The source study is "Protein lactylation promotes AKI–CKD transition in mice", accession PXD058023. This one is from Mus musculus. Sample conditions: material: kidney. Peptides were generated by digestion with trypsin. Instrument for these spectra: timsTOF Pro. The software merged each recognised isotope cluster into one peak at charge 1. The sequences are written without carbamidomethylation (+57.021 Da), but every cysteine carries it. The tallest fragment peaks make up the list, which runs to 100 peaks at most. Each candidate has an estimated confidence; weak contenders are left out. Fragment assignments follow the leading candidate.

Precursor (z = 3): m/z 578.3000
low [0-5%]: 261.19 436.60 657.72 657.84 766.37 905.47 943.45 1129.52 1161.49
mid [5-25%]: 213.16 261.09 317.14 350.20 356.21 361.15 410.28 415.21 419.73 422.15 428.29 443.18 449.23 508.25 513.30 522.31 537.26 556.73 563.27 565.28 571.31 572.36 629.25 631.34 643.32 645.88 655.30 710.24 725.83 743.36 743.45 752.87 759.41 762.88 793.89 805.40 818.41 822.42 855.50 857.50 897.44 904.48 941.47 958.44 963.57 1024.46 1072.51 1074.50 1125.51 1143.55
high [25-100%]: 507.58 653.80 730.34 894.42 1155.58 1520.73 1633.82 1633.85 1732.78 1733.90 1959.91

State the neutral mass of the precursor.
Taking the proton mass 1.00728 off the m/z and then multiplying by 3 gives 1731.878 Da.

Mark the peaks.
[(213.16, "b2"), (415.21, "y9^2"), (507.58, "y14^3"), (563.27, "y12-H2O^2"), (643.32, "y7"), (653.80, "y13^2"), (657.84, "b11^2"), (730.34, "y8"), (793.89, "b15^2"), (904.48, "b7"), (958.44, "y10"), (1072.51, "y11"), (1125.51, "y12-H2O"), (1143.55, "y12"), (1520.73, "y14"), (1633.82, "y15")]

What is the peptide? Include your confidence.
VLK(hib)YANEVSSHGGASK
Posterior probability: 0.90
Also possible: nothing close